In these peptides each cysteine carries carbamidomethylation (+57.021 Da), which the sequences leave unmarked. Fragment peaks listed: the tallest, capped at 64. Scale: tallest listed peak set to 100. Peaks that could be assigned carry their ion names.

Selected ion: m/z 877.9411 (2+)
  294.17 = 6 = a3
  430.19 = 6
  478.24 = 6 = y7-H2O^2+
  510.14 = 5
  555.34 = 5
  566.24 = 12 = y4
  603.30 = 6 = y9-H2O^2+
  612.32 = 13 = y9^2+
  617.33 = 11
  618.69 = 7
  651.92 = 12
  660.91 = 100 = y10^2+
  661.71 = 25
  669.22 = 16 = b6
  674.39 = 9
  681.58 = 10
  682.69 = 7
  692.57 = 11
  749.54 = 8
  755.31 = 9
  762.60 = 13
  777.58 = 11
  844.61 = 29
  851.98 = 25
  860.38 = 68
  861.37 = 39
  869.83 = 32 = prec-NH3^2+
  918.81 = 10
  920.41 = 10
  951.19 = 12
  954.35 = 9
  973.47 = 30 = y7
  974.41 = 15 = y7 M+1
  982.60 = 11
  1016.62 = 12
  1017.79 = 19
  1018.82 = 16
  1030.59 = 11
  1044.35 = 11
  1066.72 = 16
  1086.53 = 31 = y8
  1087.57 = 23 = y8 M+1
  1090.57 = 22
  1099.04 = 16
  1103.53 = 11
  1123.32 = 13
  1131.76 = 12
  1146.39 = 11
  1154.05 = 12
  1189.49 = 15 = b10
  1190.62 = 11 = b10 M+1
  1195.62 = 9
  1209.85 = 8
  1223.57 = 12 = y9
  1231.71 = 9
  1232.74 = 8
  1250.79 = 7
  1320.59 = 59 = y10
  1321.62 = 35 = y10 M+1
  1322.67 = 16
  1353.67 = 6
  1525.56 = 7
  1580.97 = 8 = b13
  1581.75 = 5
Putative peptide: (pyro)-QPIIPHLEYDYLDR - 99%
Calculated mass: 1753.8675 Da
Intensity explained: 41%
Bonds covered: 6 of 13
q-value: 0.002

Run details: The sample was taken from Arabidopsis thaliana. The proteins had been digested by trypsin. The instrument used was LTQ Orbitrap Velos. Low-resolution MS/MS; allow 0.5 m/z on fragment masses.